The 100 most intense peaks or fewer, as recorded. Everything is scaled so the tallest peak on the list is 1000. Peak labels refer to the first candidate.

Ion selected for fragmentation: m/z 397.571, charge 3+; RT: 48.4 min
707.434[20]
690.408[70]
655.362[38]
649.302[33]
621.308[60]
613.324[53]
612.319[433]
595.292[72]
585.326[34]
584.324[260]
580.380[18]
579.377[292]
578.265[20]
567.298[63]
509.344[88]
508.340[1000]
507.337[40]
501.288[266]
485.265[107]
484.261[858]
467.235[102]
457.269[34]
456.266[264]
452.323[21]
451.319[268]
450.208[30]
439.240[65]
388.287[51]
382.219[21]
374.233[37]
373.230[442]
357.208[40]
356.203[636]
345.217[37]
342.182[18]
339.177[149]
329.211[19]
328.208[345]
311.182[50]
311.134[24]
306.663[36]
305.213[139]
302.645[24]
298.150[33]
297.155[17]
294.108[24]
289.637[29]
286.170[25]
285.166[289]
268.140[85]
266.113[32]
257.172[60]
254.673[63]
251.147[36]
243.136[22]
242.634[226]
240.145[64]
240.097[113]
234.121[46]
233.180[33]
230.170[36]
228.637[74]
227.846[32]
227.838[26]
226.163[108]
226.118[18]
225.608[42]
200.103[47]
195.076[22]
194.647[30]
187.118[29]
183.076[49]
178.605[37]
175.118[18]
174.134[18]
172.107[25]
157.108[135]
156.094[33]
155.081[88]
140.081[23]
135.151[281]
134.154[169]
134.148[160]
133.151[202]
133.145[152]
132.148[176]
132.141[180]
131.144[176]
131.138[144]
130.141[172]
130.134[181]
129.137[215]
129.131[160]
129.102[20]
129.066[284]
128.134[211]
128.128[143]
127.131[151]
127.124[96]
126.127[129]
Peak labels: 451.319 y1, 226.163 y1²⁺, 508.340 y2, 254.673 y2²⁺, 579.377 y3, 707.434 y4, 285.166 b2, 356.203 b3, 178.605 b3²⁺, 484.261 b4, 242.634 b4²⁺, 612.319 b5, 306.663 b5²⁺, 342.182 b6²⁺, 690.408 y4-NH3, 268.140 b2-NH3, 339.177 b3-NH3, 467.235 b4-NH3, 234.121 b4-NH3²⁺, 595.292 b5-NH3, 298.150 b5-NH3²⁺, 257.172 a2, 328.208 a3, 456.266 a4, 584.324 a5, 129.066 int AG, 172.107 int QA-CO, 200.103 int QA, 305.213 intact tag, 126.127 reporter, 127.124 reporter, 127.131 reporter, 128.128 reporter, 128.134 reporter, 129.131 reporter, 129.137 reporter, 130.134 reporter, 130.141 reporter, 131.138 reporter, 131.144 reporter, 132.141 reporter, 132.148 reporter, 133.145 reporter, 133.151 reporter, 134.148 reporter, 134.154 reporter, 135.151 reporter, 243.136 b4²⁺ iso1, 286.170 b2 iso1, 329.211 a3 iso1, 357.208 b3 iso1, 452.323 y1 iso1, 457.269 a4 iso1, 485.265 b4 iso1, 509.344 y2 iso1, 580.380 y3 iso1, 585.326 a5 iso1, 613.324 b5 iso1
Call: RQAQQAGK(tmtpro)
Reliability: high, 90%
Modifications: a TMTpro tag on K8
Matched intensity: 81%
Bond coverage: 6 of 7
Source protein: Enhancer of rudimentary homolog (ERH, P84090)
Position in protein: 97-104

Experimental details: The sample was sourced from Homo sapiens. Enzymatic digestion was performed using trypsin. Fragmentation = HCD.